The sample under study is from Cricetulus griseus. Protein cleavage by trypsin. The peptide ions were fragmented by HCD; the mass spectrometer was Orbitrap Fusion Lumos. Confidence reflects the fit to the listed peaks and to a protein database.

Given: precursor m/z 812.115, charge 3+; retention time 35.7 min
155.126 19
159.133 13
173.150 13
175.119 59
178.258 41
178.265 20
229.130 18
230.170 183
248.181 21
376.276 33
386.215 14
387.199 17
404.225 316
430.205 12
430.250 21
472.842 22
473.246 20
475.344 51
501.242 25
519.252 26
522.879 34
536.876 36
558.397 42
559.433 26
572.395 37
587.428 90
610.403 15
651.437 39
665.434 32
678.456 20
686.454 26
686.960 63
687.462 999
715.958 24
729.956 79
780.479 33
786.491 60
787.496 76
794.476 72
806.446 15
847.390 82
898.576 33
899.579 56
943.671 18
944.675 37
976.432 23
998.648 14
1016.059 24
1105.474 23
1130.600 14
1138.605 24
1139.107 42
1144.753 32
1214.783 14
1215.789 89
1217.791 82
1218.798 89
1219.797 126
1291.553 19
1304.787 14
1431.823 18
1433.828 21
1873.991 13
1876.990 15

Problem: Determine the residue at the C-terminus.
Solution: Arginine, symbol R.

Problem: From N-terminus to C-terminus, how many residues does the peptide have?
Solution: 17 residues in total.

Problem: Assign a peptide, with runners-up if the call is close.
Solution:
  (tmt)-K(tmt)K(tmt)GAAWEEPSSGN(deam)GTAR | confident, 99%

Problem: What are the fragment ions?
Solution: y1 = 175.119 | y2-NH3 = 229.130 | whole tag = 230.170 | y4-H2O = 386.215 | y4-NH3 = 387.199 | y4 = 404.225 | b2²⁺ = 472.842 | y5-H2O = 501.242 | y5 = 519.252 | b4²⁺ = 536.876 | a1 = 559.433 | b5²⁺ = 572.395 | b1 = 587.428 | b6²⁺ = 665.434 | b7²⁺ = 729.956 | b8²⁺ = 794.476 | p-NH3³⁺ = 806.446 | y9 = 847.390 | y10 = 976.432 | b13²⁺ = 1016.059 | y11 = 1105.474 | y12 = 1291.553

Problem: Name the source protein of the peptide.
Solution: Protein RCC2 (Rcc2, A0A3L7I8Y1), residues 4 to 20.

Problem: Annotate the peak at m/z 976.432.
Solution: The m/z 976.432 peak is y10, meaning the last 10 residues (EPSSGNGTAR), charge 1+.